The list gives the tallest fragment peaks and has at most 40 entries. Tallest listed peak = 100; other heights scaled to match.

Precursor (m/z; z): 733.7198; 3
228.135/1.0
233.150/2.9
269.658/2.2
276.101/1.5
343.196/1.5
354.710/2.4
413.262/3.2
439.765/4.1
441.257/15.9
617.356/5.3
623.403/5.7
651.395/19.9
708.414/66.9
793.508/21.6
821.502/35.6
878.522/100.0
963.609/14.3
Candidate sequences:
- RGGAVPIGIGIGNADITEM[Oxidation]QTI (0.90)
Calculated mass: 2198.1365 Da | Precursor mass error: +0.5 ppm | Share of listed intensity explained: 95% | Cleavages seen: 8 of 21 | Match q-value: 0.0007 | Taxon: Homo sapiens | Specificity: one end was not made by the enzyme
Annotation: y2 = 233.150; b5 = 441.257; b6^2+ = 269.658; b7 = 651.395; b8 = 708.414; b8^2+ = 354.710; b9 = 821.502; b10 = 878.522; b10^2+ = 439.765; b14^2+ = 617.356; y3-H2O = 343.196; a5 = 413.262; a7 = 623.403; a9 = 793.508; internal-GAV = 228.135; internal-M[Oxidation]Q = 276.101

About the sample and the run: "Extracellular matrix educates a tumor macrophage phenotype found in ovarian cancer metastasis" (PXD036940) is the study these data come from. Taxonomy: Homo sapiens. Experimental condition: clinical group: ovarian cancer metastasis; extract: ECM enrichment, urea solubilization, trypsin digest. Proteins were digested with trypsin. For these measurements the instrument was Q Exactive.